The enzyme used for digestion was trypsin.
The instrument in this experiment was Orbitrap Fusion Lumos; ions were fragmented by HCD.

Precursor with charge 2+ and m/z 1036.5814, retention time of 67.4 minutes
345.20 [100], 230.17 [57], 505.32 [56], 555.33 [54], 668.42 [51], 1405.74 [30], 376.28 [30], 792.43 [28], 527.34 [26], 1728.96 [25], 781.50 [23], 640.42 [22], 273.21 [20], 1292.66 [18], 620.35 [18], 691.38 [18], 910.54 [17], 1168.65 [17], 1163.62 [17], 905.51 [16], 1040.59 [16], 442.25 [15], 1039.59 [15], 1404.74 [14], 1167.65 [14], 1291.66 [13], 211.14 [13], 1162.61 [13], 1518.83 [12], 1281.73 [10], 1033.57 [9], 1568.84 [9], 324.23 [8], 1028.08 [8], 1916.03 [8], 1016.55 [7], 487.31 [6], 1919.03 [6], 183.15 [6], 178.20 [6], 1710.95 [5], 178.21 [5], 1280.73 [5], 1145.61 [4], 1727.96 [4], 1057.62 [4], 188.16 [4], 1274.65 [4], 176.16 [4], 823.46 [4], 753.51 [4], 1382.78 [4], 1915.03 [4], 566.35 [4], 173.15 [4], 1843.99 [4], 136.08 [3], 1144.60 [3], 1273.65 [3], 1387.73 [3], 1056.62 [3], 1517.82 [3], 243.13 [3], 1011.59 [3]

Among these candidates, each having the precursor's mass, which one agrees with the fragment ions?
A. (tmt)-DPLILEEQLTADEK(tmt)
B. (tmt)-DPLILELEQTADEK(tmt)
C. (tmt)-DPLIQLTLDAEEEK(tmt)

Option: A; peptide: (tmt)-DPLILEEQLTADEK(tmt). Matches among the b and y ions: 21 for A, 17 for B and 10 for C.

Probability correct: 99%
Identified fragments:
y1+: 376.28
y2+: 505.32
y3+: 620.35
y4+: 691.38
y5+: 792.43
y6+: 905.51
y7+: 1033.57
y8+: 1162.61
y9+: 1291.66
y10+: 1404.74
y11+: 1517.82
y13+: 1727.96
b1+: 345.20
b2+: 442.25
b3+: 555.33
b4+: 668.42
b5+: 781.50
b6+: 910.54
b7+: 1039.59
b8+: 1167.65
b9+: 1280.73
y2-H2O+: 487.31
y7-NH3+: 1016.55
y8-H2O+: 1144.60
y9-H2O+: 1273.65
a3+: 527.34
a4+: 640.42
a5+: 753.51
a7+: 1011.59
precursor-NH3++: 1028.08
internal PL-CO: 183.15
internal PL: 211.14
internal LE: 243.13
internal PLI: 324.23
internal PLILE: 566.35
intact tag: 230.17
b7+ iso1: 1040.59
y8-H2O+ iso1: 1145.61
y8+ iso1: 1163.62
b8+ iso1: 1168.65
y9-H2O+ iso1: 1274.65
y9+ iso1: 1292.66